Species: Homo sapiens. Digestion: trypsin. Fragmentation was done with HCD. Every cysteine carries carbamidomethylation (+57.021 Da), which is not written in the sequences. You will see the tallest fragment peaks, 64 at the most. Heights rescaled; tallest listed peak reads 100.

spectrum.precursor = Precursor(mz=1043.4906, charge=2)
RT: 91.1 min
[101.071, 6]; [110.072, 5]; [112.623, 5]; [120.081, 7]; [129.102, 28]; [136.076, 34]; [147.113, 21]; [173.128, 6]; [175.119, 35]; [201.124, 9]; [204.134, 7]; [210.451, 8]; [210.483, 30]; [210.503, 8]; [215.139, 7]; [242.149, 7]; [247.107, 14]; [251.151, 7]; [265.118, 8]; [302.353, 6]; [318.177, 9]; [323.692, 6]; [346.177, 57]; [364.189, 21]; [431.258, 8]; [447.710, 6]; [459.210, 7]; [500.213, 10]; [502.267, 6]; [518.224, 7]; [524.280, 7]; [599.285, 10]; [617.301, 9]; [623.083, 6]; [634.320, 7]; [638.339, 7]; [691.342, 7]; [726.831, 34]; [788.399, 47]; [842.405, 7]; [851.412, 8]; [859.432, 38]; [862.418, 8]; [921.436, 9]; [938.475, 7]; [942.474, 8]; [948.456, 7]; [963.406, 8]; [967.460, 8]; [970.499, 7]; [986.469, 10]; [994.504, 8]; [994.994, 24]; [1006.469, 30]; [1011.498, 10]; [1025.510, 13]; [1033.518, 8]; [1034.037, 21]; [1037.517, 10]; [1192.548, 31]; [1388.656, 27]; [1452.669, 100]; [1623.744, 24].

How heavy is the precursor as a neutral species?
Take the m/z, subtract 1.00728, multiply what remains by 2, and you get 2084.967 Da.

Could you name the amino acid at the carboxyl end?
Lysine (K).

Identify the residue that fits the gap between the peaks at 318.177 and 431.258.
A gap of 113.081 fits leucine or isoleucine (L/I), residue mass 113.084.

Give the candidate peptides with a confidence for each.
YTVVGNPYWM[+15.9949]APEMLNGK
How sure: 0.99
Other contenders: n/a

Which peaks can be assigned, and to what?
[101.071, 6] [none]; [110.072, 5] [none]; [112.623, 5] [none]; [120.081, 7] [none]; [129.102, 28] [y1-H2O]; [136.076, 34] [immonium Y]; [147.113, 21] [y1]; [173.128, 6] [internal TV-CO]; [175.119, 35] [none]; [201.124, 9] [internal TV]; [204.134, 7] [y2]; [210.451, 8] [none]; [210.483, 30] [none]; [210.503, 8] [none]; [215.139, 7] [none]; [242.149, 7] [none]; [247.107, 14] [b2-H2O]; [251.151, 7] [none]; [265.118, 8] [b2]; [302.353, 6] [none]; [318.177, 9] [y3]; [323.692, 6] [none]; [346.177, 57] [b3-H2O]; [364.189, 21] [b3]; [431.258, 8] [y4]; [447.710, 6] [none]; [459.210, 7] [none]; [500.213, 10] [none]; [502.267, 6] [b5-H2O]; [518.224, 7] [none]; [524.280, 7] [none]; [599.285, 10] [none]; [617.301, 9] [b6-NH3]; [623.083, 6] [none]; [634.320, 7] [b6]; [638.339, 7] [none]; [691.342, 7] [y6]; [726.831, 34] [y12^2]; [788.399, 47] [y7]; [842.405, 7] [y8-NH3]; [851.412, 8] [none]; [859.432, 38] [y8]; [862.418, 8] [none]; [921.436, 9] [none]; [938.475, 7] [none]; [942.474, 8] [y9-CH4SO]; [948.456, 7] [none]; [963.406, 8] [none]; [967.460, 8] [none]; [970.499, 7] [none]; [986.469, 10] [none]; [994.504, 8] [none]; [994.994, 24] [none]; [1006.469, 30] [y9]; [1011.498, 10] [p-CH4SO^2]; [1025.510, 13] [none]; [1033.518, 8] [none]; [1034.037, 21] [none]; [1037.517, 10] [none]; [1192.548, 31] [y10]; [1388.656, 27] [none]; [1452.669, 100] [y12]; [1623.744, 24] [y14].